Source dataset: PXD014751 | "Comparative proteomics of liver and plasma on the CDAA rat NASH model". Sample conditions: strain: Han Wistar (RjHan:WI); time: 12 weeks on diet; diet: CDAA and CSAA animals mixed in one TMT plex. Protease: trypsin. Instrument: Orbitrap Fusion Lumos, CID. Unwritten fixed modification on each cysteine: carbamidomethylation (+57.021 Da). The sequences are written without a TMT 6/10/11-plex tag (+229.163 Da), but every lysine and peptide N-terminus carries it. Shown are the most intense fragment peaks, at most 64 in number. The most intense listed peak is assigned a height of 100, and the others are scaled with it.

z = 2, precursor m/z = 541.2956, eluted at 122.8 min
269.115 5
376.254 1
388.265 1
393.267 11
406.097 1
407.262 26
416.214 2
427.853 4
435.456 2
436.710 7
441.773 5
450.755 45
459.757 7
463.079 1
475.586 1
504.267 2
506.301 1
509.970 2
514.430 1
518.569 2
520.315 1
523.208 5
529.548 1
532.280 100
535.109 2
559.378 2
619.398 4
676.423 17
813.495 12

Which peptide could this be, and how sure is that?
LYLGHSY
Conf.: high, 98%
Alternatives: none

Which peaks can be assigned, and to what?
269.12	y(2)
506.30	b(2)
619.40	b(3)
676.42	b(4)
813.50	b(5)
450.76	b(6)++
532.28	precursor-H2O++

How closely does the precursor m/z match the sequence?
The expected m/z is 541.2976, making the error -3.7 ppm.

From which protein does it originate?
Serotransferrin (Tf, P12346), residues 332 to 338; it is shared, with other genes numbering 1.

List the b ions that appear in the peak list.
b2, b3, b4, b5 and b6.